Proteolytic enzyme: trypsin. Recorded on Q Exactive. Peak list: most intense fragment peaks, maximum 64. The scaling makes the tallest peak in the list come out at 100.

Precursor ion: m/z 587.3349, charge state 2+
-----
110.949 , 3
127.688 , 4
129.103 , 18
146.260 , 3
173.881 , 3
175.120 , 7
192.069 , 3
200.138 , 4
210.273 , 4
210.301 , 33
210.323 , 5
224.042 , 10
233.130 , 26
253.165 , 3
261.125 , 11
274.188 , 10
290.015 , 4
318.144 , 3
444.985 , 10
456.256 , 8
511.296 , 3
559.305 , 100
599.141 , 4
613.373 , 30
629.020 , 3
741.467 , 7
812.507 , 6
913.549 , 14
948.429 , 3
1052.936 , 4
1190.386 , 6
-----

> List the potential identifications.
PYTAKPLEVR
ID confidence: high, 99%
Also possible: none

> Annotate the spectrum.
y5 613.37, a2 233.13, y8 913.55, b2 261.13, y2 274.19, y1 175.12, y6 741.47, y7 812.51

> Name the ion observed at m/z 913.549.
The signal at m/z 913.549 is annotated y8: the last 8 residues (TAKPLEVR), charge 1+.

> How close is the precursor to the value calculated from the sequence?
Compared with the calculated m/z (587.3350), the error amounts to -0.1 ppm.

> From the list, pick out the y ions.
y1, y2, y5, y6, y7 and y8.

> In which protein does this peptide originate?
Large ribosomal subunit protein uL16 (rplP, P14577), residues 73 to 82.